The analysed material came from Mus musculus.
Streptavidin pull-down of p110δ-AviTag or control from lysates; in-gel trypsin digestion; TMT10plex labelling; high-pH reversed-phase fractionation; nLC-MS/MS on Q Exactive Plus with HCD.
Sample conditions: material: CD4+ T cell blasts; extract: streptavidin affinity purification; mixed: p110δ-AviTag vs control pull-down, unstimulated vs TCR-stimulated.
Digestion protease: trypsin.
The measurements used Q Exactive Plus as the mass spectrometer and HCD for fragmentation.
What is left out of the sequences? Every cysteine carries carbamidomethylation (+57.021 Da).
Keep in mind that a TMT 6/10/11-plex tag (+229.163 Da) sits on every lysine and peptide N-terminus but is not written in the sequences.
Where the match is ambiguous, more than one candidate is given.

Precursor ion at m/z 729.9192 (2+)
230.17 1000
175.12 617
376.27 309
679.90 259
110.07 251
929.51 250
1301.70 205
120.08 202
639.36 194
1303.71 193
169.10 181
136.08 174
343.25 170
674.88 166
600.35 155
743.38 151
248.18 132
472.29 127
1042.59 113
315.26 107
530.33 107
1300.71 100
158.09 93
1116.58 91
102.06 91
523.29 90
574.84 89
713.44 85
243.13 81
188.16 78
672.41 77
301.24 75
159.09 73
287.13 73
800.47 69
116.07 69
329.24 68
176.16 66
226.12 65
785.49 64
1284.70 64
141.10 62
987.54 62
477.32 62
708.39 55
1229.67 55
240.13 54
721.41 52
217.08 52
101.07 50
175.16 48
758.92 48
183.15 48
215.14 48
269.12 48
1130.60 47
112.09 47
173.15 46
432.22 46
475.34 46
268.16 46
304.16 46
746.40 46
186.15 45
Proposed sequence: LEQLSEIIER (99%)
PTMs: only the fixed ones
Chemical formula: C61[13C]4H112N15[15N]O21
Mass error: -3.7 ppm
Bonds covered: 9 of 9
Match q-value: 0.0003
Precursor neutral mass: 1457.824 Da
Order taken from the database: none
Peak assignments: 101.07 [imm. Q], 102.06 [imm. E], 112.09 [imm. R-NH3], 158.09 [y1-NH3], 175.12 [y1], 230.17 [whole tag], 287.13 [y2-NH3], 304.16 [y2], 315.26 [a1], 343.25 [b1], 472.29 [b2], 530.33 [y4], 600.35 [b3], 713.44 [b4], 746.40 [y6], 800.47 [b5], 929.51 [b6], 987.54 [y8], 1042.59 [b7], 1116.58 [y9]